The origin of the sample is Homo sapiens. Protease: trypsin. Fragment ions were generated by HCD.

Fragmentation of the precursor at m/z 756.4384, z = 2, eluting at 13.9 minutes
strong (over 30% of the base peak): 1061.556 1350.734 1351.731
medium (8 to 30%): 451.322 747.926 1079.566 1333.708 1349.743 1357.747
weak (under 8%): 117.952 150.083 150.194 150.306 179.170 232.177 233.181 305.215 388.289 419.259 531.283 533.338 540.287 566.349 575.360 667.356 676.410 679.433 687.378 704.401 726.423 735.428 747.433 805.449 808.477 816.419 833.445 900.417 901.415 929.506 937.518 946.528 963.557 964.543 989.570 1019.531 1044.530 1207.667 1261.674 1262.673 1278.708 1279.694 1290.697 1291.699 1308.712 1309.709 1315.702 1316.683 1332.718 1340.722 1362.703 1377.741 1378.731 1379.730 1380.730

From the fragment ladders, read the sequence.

The 2+ precursor at m/z 756.4384 corresponds to a neutral mass of 1510.862 Da.

y ladder (C-terminus first), start = water + proton (19.018):
y1 451.322: +432.304 = K(+304.21)
y2 566.349: +115.027 = D
y3 679.433: +113.084 = L/I
y4 808.477: +129.044 = E
y5 937.518: +129.041 = E
The whole peptide (MH+) lies 574.35 above the last y ion, matching a gap (could be N + R, after taking off the terminal +304.21, in either order)

For the b series, read from the N-terminus and start from a proton (1.007):
b1 419.259: +418.252 = N with the terminal +304.21
b2 575.360: +156.101 = R
b3 704.401: +129.041 = E
b4 833.445: +129.044 = E
b5 946.528: +113.083 = L/I
b6 1061.556: +115.028 = D
Last b -> MH+ - H2O (whole peptide): 432.30 = K(+304.21)

The peptide comes out as [+304.2071]-NREELDK[+304.2071], calculated mass 1510.860 Da. Caveat: nothing in these steps tells L from I.

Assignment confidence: 99%
Fragment annotation: b6 at 1061.556; p-NH3++ at 747.926; y1 at 451.322; b4 at 833.445; b6-NH3 at 1044.530; tag ion at 305.215; b4-NH3 at 816.419; b2 at 575.360; a4 at 805.449; b3 at 704.401; b5 at 946.528; b6++ at 531.283; y3 at 679.433; a3 at 676.410; p-H2O++ at 747.433; y5 at 937.518; y2 at 566.349; b5-NH3 at 929.506; b1 at 419.259; b3-NH3 at 687.378; y4 at 808.477